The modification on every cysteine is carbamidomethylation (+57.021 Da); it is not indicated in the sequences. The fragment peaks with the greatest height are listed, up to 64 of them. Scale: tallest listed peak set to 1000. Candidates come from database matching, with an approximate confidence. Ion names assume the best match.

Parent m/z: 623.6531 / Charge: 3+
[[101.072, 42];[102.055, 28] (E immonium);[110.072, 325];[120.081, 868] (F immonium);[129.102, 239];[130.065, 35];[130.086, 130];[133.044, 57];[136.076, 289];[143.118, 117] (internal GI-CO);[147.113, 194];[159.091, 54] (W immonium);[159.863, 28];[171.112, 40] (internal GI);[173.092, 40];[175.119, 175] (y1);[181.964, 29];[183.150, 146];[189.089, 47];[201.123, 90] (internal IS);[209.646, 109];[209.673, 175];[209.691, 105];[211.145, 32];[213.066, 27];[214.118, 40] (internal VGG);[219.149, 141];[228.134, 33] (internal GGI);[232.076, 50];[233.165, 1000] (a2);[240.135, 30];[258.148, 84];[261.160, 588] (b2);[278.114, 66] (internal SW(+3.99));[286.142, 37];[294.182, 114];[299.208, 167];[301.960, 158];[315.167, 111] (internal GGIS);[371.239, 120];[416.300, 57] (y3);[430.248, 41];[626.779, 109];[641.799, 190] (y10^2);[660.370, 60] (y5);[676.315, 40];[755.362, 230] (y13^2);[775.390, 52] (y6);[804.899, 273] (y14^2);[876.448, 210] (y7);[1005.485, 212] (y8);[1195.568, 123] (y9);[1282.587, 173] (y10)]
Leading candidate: LFVGGISW(+3.99)ETDEDKLR (90%)
Elemental formula: C83H129N21O28; Matched intensity: 60%; Bond coverage: 10 of 15; Observed mass: 1867.937 Da; Residues the ladder does not order: L1-F2, G4-I6, E12-D13, K14-L15

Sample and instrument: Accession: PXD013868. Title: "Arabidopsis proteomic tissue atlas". Origin (species): Arabidopsis thaliana. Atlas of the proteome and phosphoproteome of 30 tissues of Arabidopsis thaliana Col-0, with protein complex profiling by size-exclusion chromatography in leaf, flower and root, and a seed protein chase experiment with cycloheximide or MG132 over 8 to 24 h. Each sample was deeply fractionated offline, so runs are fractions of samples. Sample details: strain: Columbia-0; genotype: wild type. Protein cleavage by trypsin. MS instrument: Q Exactive HF | fragmentation: HCD.